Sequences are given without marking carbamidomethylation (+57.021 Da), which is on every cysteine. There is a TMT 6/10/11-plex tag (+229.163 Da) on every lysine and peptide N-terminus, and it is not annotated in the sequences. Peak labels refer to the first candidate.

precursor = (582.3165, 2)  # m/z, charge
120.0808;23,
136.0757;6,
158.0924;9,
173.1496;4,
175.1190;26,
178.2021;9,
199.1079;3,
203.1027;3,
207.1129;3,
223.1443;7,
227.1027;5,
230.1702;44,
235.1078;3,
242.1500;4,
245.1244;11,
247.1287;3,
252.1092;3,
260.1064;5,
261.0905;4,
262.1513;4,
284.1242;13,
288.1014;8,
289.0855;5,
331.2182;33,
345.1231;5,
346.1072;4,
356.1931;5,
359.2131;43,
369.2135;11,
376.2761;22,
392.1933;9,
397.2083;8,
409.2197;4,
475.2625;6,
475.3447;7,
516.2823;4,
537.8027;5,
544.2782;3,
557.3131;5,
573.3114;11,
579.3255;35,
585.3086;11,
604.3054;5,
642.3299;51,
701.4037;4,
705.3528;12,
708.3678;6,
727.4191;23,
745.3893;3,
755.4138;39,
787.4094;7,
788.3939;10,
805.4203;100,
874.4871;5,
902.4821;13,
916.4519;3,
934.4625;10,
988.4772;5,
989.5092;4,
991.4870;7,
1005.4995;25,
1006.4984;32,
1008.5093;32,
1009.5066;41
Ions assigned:
120.0808 imm(F)
158.0924 y1-17
175.1190 y1
199.1079 int(PE-28)
207.1129 int(FS-28)
227.1027 int(PE)
230.1702 cleaved tag
235.1078 int(FS)
245.1244 y2-17
262.1513 y2
284.1242 int(PEG)
331.2182 a1
359.2131 b1
392.1933 y3-17
397.2083 int(PEGI)
409.2197 y3
544.2782 int(PEGIF)
557.3131 a3
573.3114 precursor-18^2
579.3255 y5
585.3086 b3
642.3299 b4
708.3678 y6
727.4191 a5
755.4138 b5
787.4094 y7-18
788.3939 y7-17
805.4203 y7
874.4871 a6
902.4821 b6
989.5092 b7
Interpretation: EPEGIFSR
Conf.: high
Precursor error: -0.1 ppm; Bonds covered: 7 of 7; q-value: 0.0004; Protein: Large ribosomal subunit protein bL20m (Mrpl20, Q9CQL4); Position in protein: 137-144; Measured neutral mass: 1162.618 Da

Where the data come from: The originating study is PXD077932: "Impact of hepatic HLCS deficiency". Sample source (organism): Mus musculus. Sample conditions: run type: fraction series; material: liver; genotype: Hlcs floxed; time: 24 h fasted; tmt mix: eGFP-injected control and iCre-injected Hlcs liver knockout; fraction: 19. Enzyme used for proteolysis: trypsin. Recorded with HCD fragmentation (instrument: Orbitrap Fusion Lumos).